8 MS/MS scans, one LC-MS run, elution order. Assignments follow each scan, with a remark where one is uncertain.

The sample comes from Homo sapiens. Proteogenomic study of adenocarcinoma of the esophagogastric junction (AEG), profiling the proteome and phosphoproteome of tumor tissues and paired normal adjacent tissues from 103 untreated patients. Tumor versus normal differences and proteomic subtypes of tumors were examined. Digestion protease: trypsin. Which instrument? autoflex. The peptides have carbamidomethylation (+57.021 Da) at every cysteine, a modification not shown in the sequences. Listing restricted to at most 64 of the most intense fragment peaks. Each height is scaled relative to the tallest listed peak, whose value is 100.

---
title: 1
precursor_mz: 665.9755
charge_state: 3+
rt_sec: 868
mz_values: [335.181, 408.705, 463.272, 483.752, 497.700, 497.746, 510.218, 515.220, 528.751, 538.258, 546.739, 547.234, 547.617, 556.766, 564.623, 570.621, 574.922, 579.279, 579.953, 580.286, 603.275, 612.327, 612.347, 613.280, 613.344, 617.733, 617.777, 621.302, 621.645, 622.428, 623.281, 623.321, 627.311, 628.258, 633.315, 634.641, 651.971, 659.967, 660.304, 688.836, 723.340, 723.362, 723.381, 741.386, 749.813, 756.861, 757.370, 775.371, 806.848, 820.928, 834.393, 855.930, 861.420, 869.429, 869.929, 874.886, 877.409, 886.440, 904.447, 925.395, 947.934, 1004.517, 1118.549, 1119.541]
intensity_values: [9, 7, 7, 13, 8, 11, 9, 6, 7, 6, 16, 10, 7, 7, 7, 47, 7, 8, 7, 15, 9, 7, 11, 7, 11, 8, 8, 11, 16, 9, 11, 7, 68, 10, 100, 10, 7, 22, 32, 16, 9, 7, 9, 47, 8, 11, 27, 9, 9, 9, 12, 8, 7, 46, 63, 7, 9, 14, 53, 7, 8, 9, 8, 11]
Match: TS[Phospho]SKHKEDVYENLHTK (0.45); or TSS[Phospho]KHKEDVYENLHTK (0.30); or T[Phospho]SSKHKEDVYENLHTK (0.20)
The doubt is over which residue is modified.
Marked peaks (top candidate):
497.746 → b9-H3PO4++
546.739 → b9++
547.617 → y13+++
579.279 → b10-H3PO4++
612.347 → y5+
633.315 → precursor-H3PO4+++
659.967 → precursor-H2O+++
660.304 → precursor-NH3+++
723.381 → y6-H2O+
741.386 → y6+
749.813 → b12++
756.861 → y12++
757.370 → b13-H3PO4++
820.928 → y13++
855.930 → y14-NH3++
874.886 → b14++
886.440 → y7-H2O+
904.447 → y7+
925.395 → b15++
947.934 → y15++
1118.549 → y9+

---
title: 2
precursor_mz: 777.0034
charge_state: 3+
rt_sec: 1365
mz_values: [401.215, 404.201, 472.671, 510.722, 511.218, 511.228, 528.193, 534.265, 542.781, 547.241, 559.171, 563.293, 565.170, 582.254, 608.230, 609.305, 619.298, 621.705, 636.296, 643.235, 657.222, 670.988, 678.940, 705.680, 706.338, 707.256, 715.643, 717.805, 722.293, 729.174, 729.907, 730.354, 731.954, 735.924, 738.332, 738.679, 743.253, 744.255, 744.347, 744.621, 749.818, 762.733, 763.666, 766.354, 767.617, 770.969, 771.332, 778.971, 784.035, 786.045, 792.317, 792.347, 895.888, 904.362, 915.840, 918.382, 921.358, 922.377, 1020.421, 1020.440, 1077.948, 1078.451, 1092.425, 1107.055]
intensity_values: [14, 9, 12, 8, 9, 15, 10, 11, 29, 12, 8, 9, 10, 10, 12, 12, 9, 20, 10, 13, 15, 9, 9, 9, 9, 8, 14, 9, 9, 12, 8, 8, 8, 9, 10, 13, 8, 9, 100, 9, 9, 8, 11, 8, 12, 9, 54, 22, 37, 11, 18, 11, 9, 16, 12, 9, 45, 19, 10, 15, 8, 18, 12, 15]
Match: S[Phospho]PSGLRSPSES[Phospho]PQHIAHPER (0.60); or SPSGLRS[Phospho]PSES[Phospho]PQHIAHPER (0.10); or SPS[Phospho]GLRSPSES[Phospho]PQHIAHPER (0.05); or anything else (0.25)
The doubt is over which residue is modified.
Marked peaks (top candidate):
401.215 → y3+
534.265 → y9-NH3++
542.781 → y9++
609.305 → y5+
744.347 → precursor-H3PO4+++
771.332 → precursor-NH3+++
895.888 → y15-NH3++
1077.948 → b19++
1078.451 → b10+

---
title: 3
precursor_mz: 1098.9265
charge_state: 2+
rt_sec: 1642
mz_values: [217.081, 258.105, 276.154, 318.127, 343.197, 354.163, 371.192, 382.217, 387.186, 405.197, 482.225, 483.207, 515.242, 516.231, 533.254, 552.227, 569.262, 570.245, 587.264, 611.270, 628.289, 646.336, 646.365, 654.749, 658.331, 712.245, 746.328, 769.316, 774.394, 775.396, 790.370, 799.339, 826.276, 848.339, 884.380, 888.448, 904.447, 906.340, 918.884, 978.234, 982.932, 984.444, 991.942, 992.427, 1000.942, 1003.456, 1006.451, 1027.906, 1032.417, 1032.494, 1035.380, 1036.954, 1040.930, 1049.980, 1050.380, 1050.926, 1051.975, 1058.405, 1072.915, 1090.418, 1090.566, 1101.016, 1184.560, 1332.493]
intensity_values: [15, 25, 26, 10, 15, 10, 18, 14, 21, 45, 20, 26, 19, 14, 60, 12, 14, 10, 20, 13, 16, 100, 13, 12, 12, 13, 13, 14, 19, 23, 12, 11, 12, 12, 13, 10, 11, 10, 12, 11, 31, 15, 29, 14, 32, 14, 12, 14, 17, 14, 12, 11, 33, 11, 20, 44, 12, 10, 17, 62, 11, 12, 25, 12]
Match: QEIESET[Phospho]TS[Phospho]EEQIQEEK (0.35); or QEIESETT[Phospho]S[Phospho]EEQIQEEK (0.35); or QEIESET[Phospho]T[Phospho]SEEQIQEEK (0.25)
The doubt is over which residue is modified.
Marked peaks (top candidate):
217.081 → internal-ES
258.105 → b2+
276.154 → y2+
343.197 → a3+
354.163 → b3-NH3+
371.192 → b3+
387.186 → y3-H2O+
405.197 → y3+
482.225 → b4-H2O+
483.207 → b4-NH3+
515.242 → y4-H2O+
516.231 → y4-NH3+
533.254 → y4+
570.245 → b5-NH3+
587.264 → b5+
646.336 → y5+
774.394 → y6+
799.339 → b7-H3PO4+
1090.418 → precursor-NH3++

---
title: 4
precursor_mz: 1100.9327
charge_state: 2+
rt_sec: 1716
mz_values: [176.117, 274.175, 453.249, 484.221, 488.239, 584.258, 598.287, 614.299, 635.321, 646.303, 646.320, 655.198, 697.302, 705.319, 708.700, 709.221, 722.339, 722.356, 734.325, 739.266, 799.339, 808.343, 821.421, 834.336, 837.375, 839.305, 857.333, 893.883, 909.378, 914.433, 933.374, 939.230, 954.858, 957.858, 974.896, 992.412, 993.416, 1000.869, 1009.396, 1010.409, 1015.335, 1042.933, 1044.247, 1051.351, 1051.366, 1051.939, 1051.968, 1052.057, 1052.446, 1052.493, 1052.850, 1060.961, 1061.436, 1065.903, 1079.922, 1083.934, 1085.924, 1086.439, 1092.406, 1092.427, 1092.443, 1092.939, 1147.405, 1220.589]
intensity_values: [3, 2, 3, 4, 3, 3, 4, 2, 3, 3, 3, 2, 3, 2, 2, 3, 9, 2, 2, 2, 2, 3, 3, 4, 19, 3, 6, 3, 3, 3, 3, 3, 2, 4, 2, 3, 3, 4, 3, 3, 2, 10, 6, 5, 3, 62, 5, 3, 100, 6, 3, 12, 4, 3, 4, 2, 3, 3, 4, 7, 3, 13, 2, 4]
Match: LSSSDRYS[Phospho]DASDDSFSEPR (0.50); or LSSSDRYSDAS[Phospho]DDSFSEPR (0.35); or anything else (0.15)
The doubt is over which residue is modified.
Marked peaks (top candidate):
488.239 → y4+
635.321 → y5+
646.320 → b6+
705.319 → y6-NH3+
722.339 → y6+
808.343 → b15-H3PO4++
837.375 → y7+
857.333 → b15++
993.416 → b9-H3PO4+
1000.869 → y17++
1051.939 → precursor-H3PO4++
1052.446 → precursor-H3PO4++ iso1
1092.427 → precursor-NH3++
1092.443 → y10-H2O+

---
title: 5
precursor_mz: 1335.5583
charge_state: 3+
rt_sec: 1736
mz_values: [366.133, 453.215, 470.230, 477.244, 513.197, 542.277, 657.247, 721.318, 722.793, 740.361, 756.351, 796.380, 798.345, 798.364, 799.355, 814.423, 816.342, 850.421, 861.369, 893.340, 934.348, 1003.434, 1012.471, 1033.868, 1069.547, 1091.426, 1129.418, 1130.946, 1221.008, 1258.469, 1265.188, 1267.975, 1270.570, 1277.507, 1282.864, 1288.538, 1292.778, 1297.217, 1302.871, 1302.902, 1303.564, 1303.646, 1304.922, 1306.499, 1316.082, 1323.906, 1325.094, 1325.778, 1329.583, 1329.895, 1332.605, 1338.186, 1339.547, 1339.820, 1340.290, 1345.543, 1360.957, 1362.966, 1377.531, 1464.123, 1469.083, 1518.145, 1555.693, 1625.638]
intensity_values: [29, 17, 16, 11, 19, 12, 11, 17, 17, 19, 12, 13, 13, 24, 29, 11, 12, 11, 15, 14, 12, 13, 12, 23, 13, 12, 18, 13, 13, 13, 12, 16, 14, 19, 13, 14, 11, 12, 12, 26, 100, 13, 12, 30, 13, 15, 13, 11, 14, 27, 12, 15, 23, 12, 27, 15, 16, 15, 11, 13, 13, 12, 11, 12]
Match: AAAGAQASQAQLGEAAGPASETPAGTES[Phospho]PHSSAS[Phospho]PCQEHK (0.25); or AAAGAQASQAQLGEAAGPASETPAGTESPHS[Phospho]SAS[Phospho]PCQEHK (0.05); or AAAGAQASQAQLGEAAGPASETPAGTESPHSS[Phospho]AS[Phospho]PCQEHK (0.05); or AAAGAQASQAQLGEAAGPASETPAGTES[Phospho]PHSS[Phospho]ASPCQEHK (0.05); or anything else (0.60)
The doubt is over which residue is modified.
Marked peaks (top candidate):
453.215 → b6-NH3+
470.230 → b6+
722.793 → y12++
756.351 → b9+
798.364 → y6+
1033.868 → y18++
1267.975 → y23-NH3++
1302.902 → precursor-H3PO4+++
1329.583 → precursor-H2O+++
1329.895 → precursor-NH3+++
1469.083 → y28++

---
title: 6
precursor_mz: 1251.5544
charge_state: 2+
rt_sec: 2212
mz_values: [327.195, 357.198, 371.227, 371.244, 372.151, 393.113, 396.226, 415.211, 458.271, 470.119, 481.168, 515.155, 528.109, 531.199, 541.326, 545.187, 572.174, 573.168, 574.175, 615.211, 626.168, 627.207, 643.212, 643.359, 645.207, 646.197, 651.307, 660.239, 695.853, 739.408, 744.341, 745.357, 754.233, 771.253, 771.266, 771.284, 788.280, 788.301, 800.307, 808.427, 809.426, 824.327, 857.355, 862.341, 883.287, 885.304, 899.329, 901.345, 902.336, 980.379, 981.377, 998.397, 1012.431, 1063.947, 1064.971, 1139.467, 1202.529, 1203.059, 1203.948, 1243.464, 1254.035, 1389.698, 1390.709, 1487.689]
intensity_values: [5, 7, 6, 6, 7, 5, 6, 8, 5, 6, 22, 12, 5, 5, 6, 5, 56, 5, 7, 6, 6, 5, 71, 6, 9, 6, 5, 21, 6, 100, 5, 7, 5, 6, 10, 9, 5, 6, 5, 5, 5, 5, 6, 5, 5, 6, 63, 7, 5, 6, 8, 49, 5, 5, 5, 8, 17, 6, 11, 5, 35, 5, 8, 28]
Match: QENCGAQQVPAGPGTST[Phospho]PPSSPVR (0.55); or QENCGAQQVPAGPGTS[Phospho]TPPSSPVR (0.25); or QENCGAQQVPAGPGT[Phospho]STPPSSPVR (0.10)
The doubt is over which residue is modified.
Marked peaks (top candidate):
371.244 → y3+
372.151 → b3+
396.226 → internal-QVPA
458.271 → y4+
515.155 → b4-NH3+
572.174 → b5-NH3+
643.212 → b6-NH3+
660.239 → b6+
739.408 → y7+
744.341 → y15++
771.266 → b7-NH3+
788.301 → b7+
899.329 → b8-NH3+
998.397 → b9-NH3+
1389.698 → y15-H3PO4+
1390.709 → y15-H3PO4+ iso1
1487.689 → y15+

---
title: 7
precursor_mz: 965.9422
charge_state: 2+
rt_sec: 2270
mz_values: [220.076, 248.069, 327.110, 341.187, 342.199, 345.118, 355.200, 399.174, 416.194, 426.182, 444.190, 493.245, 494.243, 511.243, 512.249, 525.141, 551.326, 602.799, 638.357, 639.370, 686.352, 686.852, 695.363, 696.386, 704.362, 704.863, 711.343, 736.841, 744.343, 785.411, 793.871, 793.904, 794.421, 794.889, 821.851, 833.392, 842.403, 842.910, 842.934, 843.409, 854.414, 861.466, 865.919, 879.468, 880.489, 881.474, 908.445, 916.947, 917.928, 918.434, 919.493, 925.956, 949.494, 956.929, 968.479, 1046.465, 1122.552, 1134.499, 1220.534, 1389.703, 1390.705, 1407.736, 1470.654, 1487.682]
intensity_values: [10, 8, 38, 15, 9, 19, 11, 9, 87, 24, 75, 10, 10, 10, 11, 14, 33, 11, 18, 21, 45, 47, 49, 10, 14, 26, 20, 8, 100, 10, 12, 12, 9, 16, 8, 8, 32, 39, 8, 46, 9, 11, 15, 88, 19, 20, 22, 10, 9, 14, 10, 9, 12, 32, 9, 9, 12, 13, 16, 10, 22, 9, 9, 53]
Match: CSPVPGLSSS[Phospho]PSGSPLHGK (0.95)
Marked peaks:
220.076 → a2+
248.069 → b2+
327.110 → b3-H2O+
341.187 → y3+
345.118 → b3+
416.194 → a4+
426.182 → b4-H2O+
444.190 → b4+
551.326 → y5+
638.357 → y6+
695.363 → y15-H3PO4++
711.343 → b7+
744.343 → y15++
793.871 → y16++
833.392 → y17-H2O++
842.403 → y17++
842.910 → y17++ iso1
843.409 → y17++ iso2
861.466 → y9-H2O+
879.468 → y9+
916.947 → precursor-H3PO4++
956.929 → precursor-H2O++
1046.465 → y10+
1122.552 → y12-H3PO4+
1220.534 → y12+
1389.703 → y15-H3PO4+
1470.654 → y15-NH3+
1487.682 → y15+

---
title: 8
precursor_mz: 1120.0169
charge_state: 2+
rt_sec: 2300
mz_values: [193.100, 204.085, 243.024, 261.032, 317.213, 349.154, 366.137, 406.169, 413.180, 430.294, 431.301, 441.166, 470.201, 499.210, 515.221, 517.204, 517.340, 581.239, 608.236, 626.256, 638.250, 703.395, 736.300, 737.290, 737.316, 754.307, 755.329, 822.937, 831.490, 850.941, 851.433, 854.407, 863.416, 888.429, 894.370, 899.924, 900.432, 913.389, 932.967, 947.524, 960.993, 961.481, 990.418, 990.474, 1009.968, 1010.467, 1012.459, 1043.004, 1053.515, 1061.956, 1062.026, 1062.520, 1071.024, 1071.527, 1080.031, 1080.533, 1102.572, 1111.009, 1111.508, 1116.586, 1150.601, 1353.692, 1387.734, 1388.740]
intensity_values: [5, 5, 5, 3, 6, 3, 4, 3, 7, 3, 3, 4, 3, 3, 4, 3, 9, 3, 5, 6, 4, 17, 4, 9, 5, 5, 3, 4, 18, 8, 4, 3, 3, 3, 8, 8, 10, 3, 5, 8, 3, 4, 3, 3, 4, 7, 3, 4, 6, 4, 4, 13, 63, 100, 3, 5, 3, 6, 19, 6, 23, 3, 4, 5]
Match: GYGYGQGAGTLS[Phospho]TDKGESLGIK (0.65); or GYGYGQGAGTLST[Phospho]DKGESLGIK (0.20); or GYGYGQGAGT[Phospho]LSTDKGESLGIK (0.15)
The doubt is over which residue is modified.
Marked peaks (top candidate):
193.100 → a2+
317.213 → y3+
406.169 → internal-GYGQ
413.180 → a4+
430.294 → y4+
441.166 → b4+
517.340 → y5+
608.236 → b6-H2O+
626.256 → b6+
703.395 → y7+
736.300 → b8-H2O+
737.290 → b8-NH3+
754.307 → b8+
831.490 → y8+
850.941 → y18-H3PO4++
894.370 → b10-H2O+
899.924 → y18++
900.432 → y18++ iso1
960.993 → y20-H3PO4++
990.418 → b20++
1009.968 → y20++
1010.467 → y20++ iso1
1071.024 → precursor-H3PO4++
1071.527 → precursor-H3PO4++ iso1
1111.009 → precursor-H2O++
1111.508 → precursor-NH3++
1116.586 → y11-H3PO4+
1387.734 → y14-H3PO4+
1388.740 → y14-H3PO4+ iso1